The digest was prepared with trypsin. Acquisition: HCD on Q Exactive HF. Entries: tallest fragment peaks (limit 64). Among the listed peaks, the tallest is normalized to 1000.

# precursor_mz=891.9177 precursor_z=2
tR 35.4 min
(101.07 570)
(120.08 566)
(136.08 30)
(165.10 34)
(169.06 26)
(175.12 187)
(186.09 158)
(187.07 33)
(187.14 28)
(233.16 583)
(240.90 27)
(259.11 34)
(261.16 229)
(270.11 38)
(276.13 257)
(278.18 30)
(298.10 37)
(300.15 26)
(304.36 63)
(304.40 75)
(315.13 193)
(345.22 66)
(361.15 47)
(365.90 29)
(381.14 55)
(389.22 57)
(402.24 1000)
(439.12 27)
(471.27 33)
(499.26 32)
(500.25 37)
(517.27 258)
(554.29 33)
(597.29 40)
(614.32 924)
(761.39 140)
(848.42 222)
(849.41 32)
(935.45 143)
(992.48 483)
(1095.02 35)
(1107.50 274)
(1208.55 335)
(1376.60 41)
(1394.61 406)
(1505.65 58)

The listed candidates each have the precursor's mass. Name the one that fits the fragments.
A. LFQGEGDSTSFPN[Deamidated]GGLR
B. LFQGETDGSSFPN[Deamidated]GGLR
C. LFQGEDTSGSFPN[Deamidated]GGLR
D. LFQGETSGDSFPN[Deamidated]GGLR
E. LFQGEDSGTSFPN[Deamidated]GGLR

LFQGETDGSSFPN[Deamidated]GGLR, choice B.

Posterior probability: 99%
Matched peaks:
175.12: y1+ +R
345.22: y3+ +GL
402.24: y4+ +G
517.27: y5+ +N[Deamidated]
614.32: y6+ +P
761.39: y7+ +F
848.42: y8+ +S
935.45: y9+ +S
992.48: y10+ +G
1107.50: y11+ +D
1208.55: y12+ +T
1394.61: y14+ +GE
261.16: b2+ +LF
389.22: b3+ +Q
500.25: y5-NH3+
597.29: y6-NH3+
1376.60: y14-H2O+
1505.65: y15-NH3+
233.16: a2+
169.06: int. GE-H2O
186.09: int. QG
187.07: int. GE
270.11: int. PN[Deamidated]G
276.13: int. FQ
315.13: int. QGE
101.07: immonium Q
120.08: immonium F